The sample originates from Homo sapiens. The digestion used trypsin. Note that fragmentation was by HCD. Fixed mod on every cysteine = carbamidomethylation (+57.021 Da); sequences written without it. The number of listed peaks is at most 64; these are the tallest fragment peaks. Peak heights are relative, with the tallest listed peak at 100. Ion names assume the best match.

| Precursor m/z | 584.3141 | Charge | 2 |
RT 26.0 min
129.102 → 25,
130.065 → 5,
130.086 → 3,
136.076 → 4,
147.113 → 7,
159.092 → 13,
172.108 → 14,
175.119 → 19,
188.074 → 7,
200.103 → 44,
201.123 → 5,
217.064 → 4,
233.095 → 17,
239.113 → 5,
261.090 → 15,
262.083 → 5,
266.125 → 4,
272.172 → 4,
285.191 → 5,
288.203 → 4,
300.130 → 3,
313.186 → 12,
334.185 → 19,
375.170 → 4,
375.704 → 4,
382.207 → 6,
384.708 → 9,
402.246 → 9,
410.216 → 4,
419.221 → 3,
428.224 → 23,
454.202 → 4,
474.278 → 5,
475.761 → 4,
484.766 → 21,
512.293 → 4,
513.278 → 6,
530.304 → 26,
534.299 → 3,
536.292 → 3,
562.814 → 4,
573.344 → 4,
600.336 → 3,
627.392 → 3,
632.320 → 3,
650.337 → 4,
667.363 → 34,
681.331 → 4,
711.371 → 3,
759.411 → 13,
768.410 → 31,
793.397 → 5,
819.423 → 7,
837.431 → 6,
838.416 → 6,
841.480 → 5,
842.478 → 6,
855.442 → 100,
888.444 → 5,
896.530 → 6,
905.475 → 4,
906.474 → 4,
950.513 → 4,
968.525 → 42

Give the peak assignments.
172.108 → a2
175.119 → y1
200.103 → b2
201.123 → internal LS
239.113 → internal TH
266.125 → internal HQ
285.191 → a3
288.203 → y2
313.186 → b3
334.185 → y5²⁺
375.704 → y6-H2O²⁺
382.207 → b4-H2O
384.708 → y6²⁺
402.246 → y3
419.221 → y7-H2O²⁺
428.224 → y7²⁺
454.202 → internal STHQ
475.761 → y8-H2O²⁺
484.766 → y8²⁺
512.293 → y4-H2O
513.278 → y4-NH3
530.304 → y4
534.299 → y9²⁺
650.337 → y5-NH3
667.363 → y5
768.410 → y6
837.431 → y7-H2O
838.416 → y7-NH3
855.442 → y7
950.513 → y8-H2O
968.525 → y8

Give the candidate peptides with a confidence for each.
[Carbamyl]-GVLSTHQNIR (confidence 0.99)

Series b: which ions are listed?
b2 and b3.

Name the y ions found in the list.
y1, y2, y3, y4, y5, y6, y7, y8 and y9.

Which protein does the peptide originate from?
Malonate--CoA ligase ACSF3, mitochondrial (ACSF3, Q4G176), residues 211 to 220.